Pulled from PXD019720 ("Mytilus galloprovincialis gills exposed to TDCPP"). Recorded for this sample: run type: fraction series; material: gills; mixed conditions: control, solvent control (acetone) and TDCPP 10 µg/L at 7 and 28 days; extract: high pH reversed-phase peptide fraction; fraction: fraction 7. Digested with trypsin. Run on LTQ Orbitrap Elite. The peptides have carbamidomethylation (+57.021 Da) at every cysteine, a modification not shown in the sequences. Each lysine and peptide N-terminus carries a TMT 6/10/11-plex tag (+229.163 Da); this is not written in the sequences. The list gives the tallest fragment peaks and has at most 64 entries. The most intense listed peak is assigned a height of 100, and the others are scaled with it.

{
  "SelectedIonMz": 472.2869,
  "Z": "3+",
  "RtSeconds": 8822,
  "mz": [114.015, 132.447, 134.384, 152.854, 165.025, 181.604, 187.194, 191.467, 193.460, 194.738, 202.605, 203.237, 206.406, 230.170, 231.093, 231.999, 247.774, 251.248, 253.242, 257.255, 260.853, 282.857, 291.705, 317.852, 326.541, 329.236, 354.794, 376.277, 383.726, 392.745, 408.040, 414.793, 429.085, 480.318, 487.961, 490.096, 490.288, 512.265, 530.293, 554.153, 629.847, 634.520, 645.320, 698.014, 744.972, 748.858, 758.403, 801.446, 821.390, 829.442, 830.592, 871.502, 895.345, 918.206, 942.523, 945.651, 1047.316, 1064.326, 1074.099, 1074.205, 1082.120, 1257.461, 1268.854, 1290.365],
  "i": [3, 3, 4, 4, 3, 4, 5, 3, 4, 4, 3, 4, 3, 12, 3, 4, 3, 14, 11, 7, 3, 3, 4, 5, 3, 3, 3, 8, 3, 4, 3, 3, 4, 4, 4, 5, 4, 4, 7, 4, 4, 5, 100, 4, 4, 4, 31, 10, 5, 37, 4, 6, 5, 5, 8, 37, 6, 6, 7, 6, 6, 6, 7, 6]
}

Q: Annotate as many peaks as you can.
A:
230.17  whole tag
376.28  y1
530.29  b2
645.32  b3
758.40  b4
801.45  a5
829.44  b5
942.52  b6

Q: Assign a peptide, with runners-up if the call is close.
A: WNDLALPK
Confidence: 0.99